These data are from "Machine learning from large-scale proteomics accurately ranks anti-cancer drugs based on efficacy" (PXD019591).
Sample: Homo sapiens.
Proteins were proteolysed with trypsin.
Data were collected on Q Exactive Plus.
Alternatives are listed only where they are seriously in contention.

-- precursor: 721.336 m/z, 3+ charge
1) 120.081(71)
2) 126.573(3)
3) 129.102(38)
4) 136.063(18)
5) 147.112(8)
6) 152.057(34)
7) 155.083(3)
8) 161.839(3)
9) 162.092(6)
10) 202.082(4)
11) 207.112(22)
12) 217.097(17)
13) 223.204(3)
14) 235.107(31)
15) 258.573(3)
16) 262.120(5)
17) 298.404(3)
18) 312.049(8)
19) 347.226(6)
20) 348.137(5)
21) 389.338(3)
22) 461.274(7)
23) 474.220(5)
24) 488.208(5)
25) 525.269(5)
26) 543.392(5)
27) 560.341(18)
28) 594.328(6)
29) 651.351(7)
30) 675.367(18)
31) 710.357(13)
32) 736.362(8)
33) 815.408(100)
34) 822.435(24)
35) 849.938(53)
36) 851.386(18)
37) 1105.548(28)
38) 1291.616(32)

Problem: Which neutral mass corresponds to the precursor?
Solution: Subtract 1.00728 from the m/z and multiply the result by 3: 2160.986 Da.

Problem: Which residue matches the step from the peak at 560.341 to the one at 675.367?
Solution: The residue matching the gap of 115.026 is aspartate (D), residue mass 115.027.

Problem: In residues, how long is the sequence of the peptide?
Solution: 19 residues.

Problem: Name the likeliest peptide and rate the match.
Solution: FSMPS(+79.97)LKGEGPEFDVNLSK
Confidence: very high

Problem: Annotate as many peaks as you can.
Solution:
mz,ion
147.112,y1
347.226,y3
461.274,y4
560.341,y5
675.367,y6
822.435,y7
1105.548,y10
1291.616,y12
710.357,y13^2+
235.107,b2
129.102,y1-18
849.938,y16-98^2+
217.097,b2-18
348.137,b3-18
207.112,a2
155.083,int(GP)
120.081,imm F

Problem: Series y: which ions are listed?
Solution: y1, y3, y4, y5, y6, y7, y10, y12 and y13.

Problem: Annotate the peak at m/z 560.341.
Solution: Peak m/z 560.341 -> y5: the last 5 residues (VNLSK), charge 1+.